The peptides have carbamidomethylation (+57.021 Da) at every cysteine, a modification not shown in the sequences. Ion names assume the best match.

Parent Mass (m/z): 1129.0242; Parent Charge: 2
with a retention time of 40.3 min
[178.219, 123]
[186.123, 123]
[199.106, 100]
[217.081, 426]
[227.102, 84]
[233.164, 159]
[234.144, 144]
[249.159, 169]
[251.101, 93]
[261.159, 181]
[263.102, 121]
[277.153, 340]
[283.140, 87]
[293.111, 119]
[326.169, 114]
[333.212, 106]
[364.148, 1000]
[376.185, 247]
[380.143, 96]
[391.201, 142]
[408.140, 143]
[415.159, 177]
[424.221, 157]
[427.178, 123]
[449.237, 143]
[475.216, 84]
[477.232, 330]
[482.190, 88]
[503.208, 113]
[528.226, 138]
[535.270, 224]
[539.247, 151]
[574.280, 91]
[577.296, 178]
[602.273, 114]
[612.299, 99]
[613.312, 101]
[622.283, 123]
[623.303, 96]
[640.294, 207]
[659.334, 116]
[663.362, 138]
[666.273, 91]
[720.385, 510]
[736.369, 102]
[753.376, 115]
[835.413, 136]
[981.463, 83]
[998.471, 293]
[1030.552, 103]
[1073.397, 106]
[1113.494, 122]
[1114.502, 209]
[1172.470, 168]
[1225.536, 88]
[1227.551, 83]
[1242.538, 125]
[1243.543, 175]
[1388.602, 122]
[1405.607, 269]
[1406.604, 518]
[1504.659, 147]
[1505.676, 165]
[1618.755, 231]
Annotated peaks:
* 234.144 = y(2)
* 333.212 = y(3)
* 535.270 = y(5)
* 663.362 = y(6)
* 720.385 = y(7)
* 835.413 = y(8)
* 998.471 = y(9)
* 1113.494 = y(10)
* 1242.538 = y(11)
* 1405.607 = y(12)
* 1504.659 = y(13)
* 217.081 = b(2)
* 364.148 = b(3)
* 477.232 = b(4)
* 640.294 = b(5)
* 753.376 = b(6)
* 622.283 = b(5)-H2O
* 449.237 = a(4)
* 612.299 = a(5)
* 186.123 = internal-GK
* 233.164 = internal-FL-CO
* 249.159 = internal-LY-CO
* 261.159 = internal-FL
* 263.102 = internal-DF
* 277.153 = internal-LY
* 293.111 = internal-YE
* 376.185 = internal-DFL
* 408.140 = internal-YED
* 424.221 = internal-FLY
* 539.247 = internal-DFLY
* 1243.543 = y(11) iso1
Peptide call: TDFLYLVYEDYDGKSDVSK, firm
Mods: none
Formula: C103H149N21O36
Monoisotopic mass: 2256.0474 Da
Cleavages seen: 15 of 18
From protein: Uncharacterized protein (Fjoh_1486, A5FJV6)
Residues: 141-159
Organism: Flavobacterium johnsoniae
Neutral mass: 2256.034 Da
Residues whose order the peaks leave open: T1-D2, S15-D16, S18-K19

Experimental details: Material from Flavobacterium johnsoniae UW101 was analysed. The sample: strain: UW101; material: soluble fraction; extract: SDS-PAGE gel bands, trypsin digest. The protein sample was treated with trypsin for digestion. The spectra were recorded on Orbitrap Fusion Lumos.